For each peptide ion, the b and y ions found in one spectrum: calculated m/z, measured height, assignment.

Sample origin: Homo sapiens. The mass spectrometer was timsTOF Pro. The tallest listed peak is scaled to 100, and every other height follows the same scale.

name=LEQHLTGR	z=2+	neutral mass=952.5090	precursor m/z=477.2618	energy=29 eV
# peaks
(333.188, 83) <y(3)>
(446.272, 100) <y(4)>
(508.251, 40) <b(4)>
(583.331, 46) <y(5)>
(711.390, 27) <y(6)>
(840.432, 55) <y(7)>
END

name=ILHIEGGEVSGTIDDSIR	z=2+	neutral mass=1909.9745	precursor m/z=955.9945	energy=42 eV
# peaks
(364.234, 74) <b(3)>
(477.318, 61) <b(4)>
(490.262, 96) <y(4)>
(606.361, 100) <b(5)>
(663.382, 57) <b(6)>
(720.404, 53) <b(7)>
(948.515, 64) <b(9)>
(963.474, 80) <y(9)>
(1062.543, 46) <y(10)>
(1305.628, 41) <y(13)>
(1434.671, 55) <y(14)>
END

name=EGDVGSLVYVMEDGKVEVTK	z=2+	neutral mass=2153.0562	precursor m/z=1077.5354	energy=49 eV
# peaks
(248.160, 60) <y(2)>
(302.098, 64) <b(3)>
(476.271, 48) <y(4)>
(545.220, 57) <b(6)>
(575.340, 77) <y(5)>
(658.304, 36) <b(7)>
(757.373, 26) <b(8)>
(760.456, 45) <y(7)>
(875.483, 41) <y(8)>
(1019.504, 100) <b(10)>
(1135.566, 21) <y(10)>
(1234.635, 26) <y(11)>
(1397.698, 17) <y(12)>
END

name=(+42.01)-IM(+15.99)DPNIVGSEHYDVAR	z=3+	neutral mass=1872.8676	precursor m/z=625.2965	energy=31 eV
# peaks
(345.224, 66) <y(3)>
(380.690, 85) <y(6)(2+)>
(460.251, 57) <y(4)>
(488.728, 92) <y(8)(2+)>
(517.239, 61) <y(9)(2+)>
(623.315, 48) <y(5)>
(680.336, 73) <y(12)(2+)>
(728.863, 100) <y(13)(2+)>
(760.374, 43) <y(6)>
(786.376, 67) <y(14)(2+)>
(814.867, 68) <b(14)(2+)>
(889.416, 56) <y(7)>
(976.448, 33) <y(8)>
(1033.470, 58) <y(9)>
(1132.538, 48) <y(10)>
(1359.665, 72) <y(12)>
END